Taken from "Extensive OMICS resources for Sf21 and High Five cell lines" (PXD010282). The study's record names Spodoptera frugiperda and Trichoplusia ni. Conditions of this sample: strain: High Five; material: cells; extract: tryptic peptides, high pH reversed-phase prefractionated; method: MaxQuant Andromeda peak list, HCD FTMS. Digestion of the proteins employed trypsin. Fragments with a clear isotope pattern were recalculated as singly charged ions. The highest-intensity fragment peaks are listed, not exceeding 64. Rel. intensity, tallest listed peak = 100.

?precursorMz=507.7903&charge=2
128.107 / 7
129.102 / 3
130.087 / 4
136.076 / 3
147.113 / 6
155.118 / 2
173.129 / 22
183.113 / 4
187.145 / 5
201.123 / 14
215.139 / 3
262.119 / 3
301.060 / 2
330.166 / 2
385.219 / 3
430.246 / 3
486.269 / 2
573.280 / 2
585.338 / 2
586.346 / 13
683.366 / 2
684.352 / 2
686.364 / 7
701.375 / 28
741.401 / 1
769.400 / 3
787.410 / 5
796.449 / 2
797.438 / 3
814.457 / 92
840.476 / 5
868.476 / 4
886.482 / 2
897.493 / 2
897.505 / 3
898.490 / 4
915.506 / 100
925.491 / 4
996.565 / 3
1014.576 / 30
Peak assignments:
- 129.102: y1-H2O
- 130.087: y1-NH3
- 147.113: y1
- 173.129: a2
- 183.113: b2-H2O
- 187.145: internal TL-CO
- 201.123: b2
- 215.139: internal TL
- 330.166: internal TLD
- 385.219: internal LDR
- 430.246: y3
- 486.269: internal TLDR
- 585.338: b5
- 586.346: y4
- 683.366: y5-H2O
- 684.352: y5-NH3
- 701.375: y5
- 796.449: y6-H2O
- 797.438: y6-NH3
- 814.457: y6
- 840.476: a7
- 868.476: b7
- 897.493: y7-H2O
- 915.506: y7
- 1014.576: precursor
Putative peptide: VTLDRPWK
Confidence: 99%
Competing matches: none
Modified residues: none
Precursor error: +0.2 ppm
Bonds covered: 6 of 7
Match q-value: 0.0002
Order taken from the database: P6-W7